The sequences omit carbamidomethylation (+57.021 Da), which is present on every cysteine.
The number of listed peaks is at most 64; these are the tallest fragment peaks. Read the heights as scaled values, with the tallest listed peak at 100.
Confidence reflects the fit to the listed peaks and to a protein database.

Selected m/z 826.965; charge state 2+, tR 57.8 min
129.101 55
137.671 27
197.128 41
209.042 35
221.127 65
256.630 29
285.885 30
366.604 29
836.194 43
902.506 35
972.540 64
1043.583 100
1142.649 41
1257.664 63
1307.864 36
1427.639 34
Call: VPAKDVAALVQVETGR [0.90]
Mods: none | Matched intensity: 42% | Backbone bonds with an ion: 5 of 15 | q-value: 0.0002 | Source protein: YhdP central domain-containing protein (NITMOv2_3250, A0A0K2GFA7) | Residues: 392-407 | Taxon: Nitrospira moscoviensis | Precursor neutral mass: 1651.915 Da | Order not fixed by the main ion series: V1-P2, A3-K4, A8-R16
Fragment assignments:
* 197.128 = b2
* 972.540 = y9
* 1043.583 = y10
* 1142.649 = y11
* 1257.664 = y12

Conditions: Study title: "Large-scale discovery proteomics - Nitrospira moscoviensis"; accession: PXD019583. This one is from Nitrospira moscoviensis. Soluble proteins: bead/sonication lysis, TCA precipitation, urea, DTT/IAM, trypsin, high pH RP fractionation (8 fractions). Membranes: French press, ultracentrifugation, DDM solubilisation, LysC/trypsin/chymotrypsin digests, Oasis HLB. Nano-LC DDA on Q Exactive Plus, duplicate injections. Sample details: run type: fraction series; strain: M-1; genome: NZ_CP011801.1; material: cells; medium: NOB mineral salts medium with nitrite; setting: membrane bioreactor, steady state; extract: soluble protein fraction, high pH reversed-phase fractionated; fraction: high pH fraction 5. Proteolysis: trypsin.